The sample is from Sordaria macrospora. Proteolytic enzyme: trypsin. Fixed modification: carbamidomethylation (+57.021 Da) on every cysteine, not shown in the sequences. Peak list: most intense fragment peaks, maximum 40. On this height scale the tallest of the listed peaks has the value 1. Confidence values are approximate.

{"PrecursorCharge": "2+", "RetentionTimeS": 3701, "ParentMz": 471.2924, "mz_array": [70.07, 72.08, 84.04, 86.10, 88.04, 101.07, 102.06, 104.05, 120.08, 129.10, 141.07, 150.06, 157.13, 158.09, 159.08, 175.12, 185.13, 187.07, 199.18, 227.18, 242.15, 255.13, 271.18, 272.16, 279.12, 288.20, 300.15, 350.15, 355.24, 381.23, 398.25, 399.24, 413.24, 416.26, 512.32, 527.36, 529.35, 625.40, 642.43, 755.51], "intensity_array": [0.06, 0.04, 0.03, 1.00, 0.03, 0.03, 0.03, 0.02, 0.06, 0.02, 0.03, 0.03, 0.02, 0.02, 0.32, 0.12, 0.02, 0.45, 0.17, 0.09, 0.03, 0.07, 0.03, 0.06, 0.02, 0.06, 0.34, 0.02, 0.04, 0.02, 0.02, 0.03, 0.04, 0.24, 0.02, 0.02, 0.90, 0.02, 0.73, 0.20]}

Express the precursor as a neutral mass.
From (m/z − 1.00728) × 2 we get 940.570 Da.

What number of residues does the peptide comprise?
The peptide has 8 residues.

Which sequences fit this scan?
* DALLIQLR - 0.99

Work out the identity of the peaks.
mz,ion
86.10,Imm-L/I
529.35,y4
642.43,y5
187.07,b2
300.15,b3
159.08,a2
416.26,y3
755.51,y6
199.18,LL-CO internal
175.12,y1
227.18,LL internal
272.16,a3
288.20,y2
355.24,LIQ internal
413.24,b4
399.24,y3-NH3
271.18,y2-NH3
242.15,IQ internal
84.04,Imm-Q-NH3
101.07,Imm-Q
88.04,a1
157.13,AL-CO internal
512.32,y4-NH3
398.25,y3-H2O
185.13,AL internal
625.40,y5-NH3
158.09,y1-NH3

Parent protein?
Annexin (SMACR_07326, A0A8S8ZIC3), residues 493 to 500.

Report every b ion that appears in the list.
b2, b3 and b4.